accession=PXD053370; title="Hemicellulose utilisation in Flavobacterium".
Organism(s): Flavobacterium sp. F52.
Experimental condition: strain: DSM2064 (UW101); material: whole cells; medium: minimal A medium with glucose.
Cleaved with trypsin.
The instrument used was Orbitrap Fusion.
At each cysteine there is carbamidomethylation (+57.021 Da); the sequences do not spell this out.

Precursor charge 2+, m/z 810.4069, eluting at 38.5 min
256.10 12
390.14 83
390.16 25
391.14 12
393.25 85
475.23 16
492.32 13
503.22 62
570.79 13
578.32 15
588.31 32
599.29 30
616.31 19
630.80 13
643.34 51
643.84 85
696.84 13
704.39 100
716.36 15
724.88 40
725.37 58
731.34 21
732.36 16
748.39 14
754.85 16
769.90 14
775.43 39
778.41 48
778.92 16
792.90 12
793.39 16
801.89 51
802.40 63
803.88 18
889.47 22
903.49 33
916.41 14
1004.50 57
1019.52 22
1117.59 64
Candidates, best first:
  M[Oxidation]QNLLDNAPDVFVK	very high
Mods: oxidation on M1
Molecular formula: C71H114N18O23S
Monoisotopic mass: 1618.8025 Da
Error: -2.0 ppm
Matched intensity: 56%
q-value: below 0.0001
Neutral mass: 1618.799 Da
Stretches of unproven order: M1-N3, P9-D10, F12-K14
Explained peaks: b3 at 390.14, y3 at 393.25, a4 at 475.23, y4 at 492.32, b4 at 503.22, a5 at 588.31, b5-NH3 at 599.29, b5 at 616.31, y6 at 704.39, b6 at 731.34, y7 at 775.43, precursor-CH4SO++ at 778.41, precursor-NH3++ at 801.89, y8 at 889.47, b8 at 916.41, y9 at 1004.50, y10 at 1117.59